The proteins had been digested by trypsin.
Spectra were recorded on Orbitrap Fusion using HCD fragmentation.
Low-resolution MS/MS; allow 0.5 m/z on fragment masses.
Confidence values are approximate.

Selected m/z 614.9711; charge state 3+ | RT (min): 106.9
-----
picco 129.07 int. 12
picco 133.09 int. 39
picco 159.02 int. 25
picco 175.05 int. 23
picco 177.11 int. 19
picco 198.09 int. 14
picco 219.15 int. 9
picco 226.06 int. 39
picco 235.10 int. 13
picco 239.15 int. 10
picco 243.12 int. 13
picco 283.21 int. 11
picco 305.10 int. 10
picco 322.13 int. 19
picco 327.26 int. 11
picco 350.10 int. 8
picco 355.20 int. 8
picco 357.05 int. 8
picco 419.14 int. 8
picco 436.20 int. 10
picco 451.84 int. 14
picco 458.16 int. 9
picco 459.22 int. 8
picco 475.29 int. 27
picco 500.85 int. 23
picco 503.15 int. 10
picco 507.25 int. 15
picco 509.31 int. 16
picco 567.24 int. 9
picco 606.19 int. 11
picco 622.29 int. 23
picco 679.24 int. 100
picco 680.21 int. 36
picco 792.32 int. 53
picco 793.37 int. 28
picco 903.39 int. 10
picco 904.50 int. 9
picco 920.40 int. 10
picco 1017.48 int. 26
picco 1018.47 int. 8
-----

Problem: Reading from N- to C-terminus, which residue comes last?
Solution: The residue is arginine (R).

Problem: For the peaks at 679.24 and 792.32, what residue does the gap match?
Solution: A difference of 113.08 is observed; it matches leucine or isoleucine (L/I), residue mass 113.08.

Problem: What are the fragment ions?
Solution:
  159.02 imm(W)
  175.05 y1+
  219.15 b3++
  322.13 a2+
  350.10 b2+
  419.14 b3-H2O+
  458.16 y3-NH3+
  475.29 y3+
  509.31 y8++
  622.29 y4+
  679.24 y5+
  680.21 y5+ M+1
  792.32 y6+
  793.37 y6+ M+1
  903.39 y7-NH3+
  920.40 y7+
  1017.48 y8+
  1018.47 y8+ M+1

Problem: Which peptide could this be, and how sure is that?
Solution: {"WYSFLEPQLGFWNR": "99%"}

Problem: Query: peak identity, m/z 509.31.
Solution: m/z 509.31: y8++, the last 8 residues (PQLGFWNR), charge 2+.